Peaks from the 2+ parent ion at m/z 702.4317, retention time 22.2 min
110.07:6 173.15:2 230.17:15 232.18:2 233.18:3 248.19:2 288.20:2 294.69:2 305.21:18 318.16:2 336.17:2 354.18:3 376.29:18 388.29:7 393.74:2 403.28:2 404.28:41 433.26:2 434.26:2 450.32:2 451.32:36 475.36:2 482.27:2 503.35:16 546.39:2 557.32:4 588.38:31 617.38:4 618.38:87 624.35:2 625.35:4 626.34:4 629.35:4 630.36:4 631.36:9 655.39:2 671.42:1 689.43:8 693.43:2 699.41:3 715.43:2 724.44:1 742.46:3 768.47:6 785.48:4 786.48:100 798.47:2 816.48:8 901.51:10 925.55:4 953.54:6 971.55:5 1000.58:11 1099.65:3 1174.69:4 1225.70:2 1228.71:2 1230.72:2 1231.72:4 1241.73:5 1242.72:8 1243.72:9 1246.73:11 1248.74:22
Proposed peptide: [+304.2071]-VVDPTHK[+304.2071]
Chance of being right: 0.99
Error: +4.2 ppm
Matched intensity: 71%
Measured neutral mass: 1402.849 Da
Order not fixed by the main ion series: none
Fragment matches:
110.07 immonium H
305.21 whole tag
318.16 int PTH-H2O
336.17 int PTH
376.29 a1+
393.74 y4++
404.28 b1+
451.32 y1+
475.36 a2+
503.35 b2+
588.38 y2+
618.38 b3+
671.42 y3-H2O+
689.43 y3+
693.43 prec-H2O++
715.43 b4+
768.47 y4-H2O+
786.48 y4+
798.47 b5-H2O+
816.48 b5+
901.51 y5+
925.55 a6+
953.54 b6+
1000.58 y6+

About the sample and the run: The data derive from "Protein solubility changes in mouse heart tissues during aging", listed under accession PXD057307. Source organism: Mus musculus. Conditions of this sample: material: heart tissue; fraction: 40. The proteins underwent trypsin digestion. Mass spectrometer: Q Exactive HF. Fragmentation method: HCD.